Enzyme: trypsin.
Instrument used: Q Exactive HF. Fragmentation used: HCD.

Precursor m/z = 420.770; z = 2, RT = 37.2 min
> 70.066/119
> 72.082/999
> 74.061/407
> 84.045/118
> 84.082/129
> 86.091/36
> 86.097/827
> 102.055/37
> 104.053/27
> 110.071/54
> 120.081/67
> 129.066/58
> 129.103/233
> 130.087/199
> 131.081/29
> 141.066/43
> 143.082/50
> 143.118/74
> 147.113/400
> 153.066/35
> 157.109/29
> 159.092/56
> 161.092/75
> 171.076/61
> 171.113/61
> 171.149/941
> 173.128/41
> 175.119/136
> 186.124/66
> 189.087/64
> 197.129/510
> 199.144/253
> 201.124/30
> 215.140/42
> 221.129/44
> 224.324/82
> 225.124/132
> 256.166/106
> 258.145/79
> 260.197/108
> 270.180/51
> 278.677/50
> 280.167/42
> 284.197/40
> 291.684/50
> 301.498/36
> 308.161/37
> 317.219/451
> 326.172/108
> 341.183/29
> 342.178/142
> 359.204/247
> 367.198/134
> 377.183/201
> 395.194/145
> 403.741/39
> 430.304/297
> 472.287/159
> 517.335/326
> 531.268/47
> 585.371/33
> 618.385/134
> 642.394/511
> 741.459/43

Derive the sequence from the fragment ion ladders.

Precursor (2+) at m/z 420.770: neutral mass 839.525 Da.

y series, C-terminal residue first, counted from water plus a proton (19.018):
y1 175.119: +156.101 = R
y3 359.204: +184.085 = maybe P + S; order not shown
y4 472.287: +113.083 = L/I
y5 585.371: +113.084 = L/I
y6 642.394: +57.023 = G
y7 741.459: +99.065 = V
Whole peptide (MH+) minus the last y ion: 99.07 = V

b series read N-terminus first; origin at a proton (1.007):
b2 199.144: +198.137 = a gap consistent with V + V
b3 256.166: +57.022 = G

These steps get as far as VVGLL<184.085>R, leaving the gaps open. I and L are not distinguished.

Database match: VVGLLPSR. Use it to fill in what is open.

PS weighs 184.085, for the gap of 184.085.
The peptide's calculated mass is 839.523 Da.

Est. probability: 99%
Explained peaks:
175.119,y1+
359.204,y3+
472.287,y4+
585.371,y5+
642.394,y6+
741.459,y7+
199.144,b2+
256.166,b3+
157.109,y1-H2O+
342.178,y3-NH3+
171.149,a2+
143.118,internal GL-CO
171.113,internal GL
270.180,internal VGL
284.197,internal GLL
70.066,imm P
72.082,imm V
86.097,imm L/I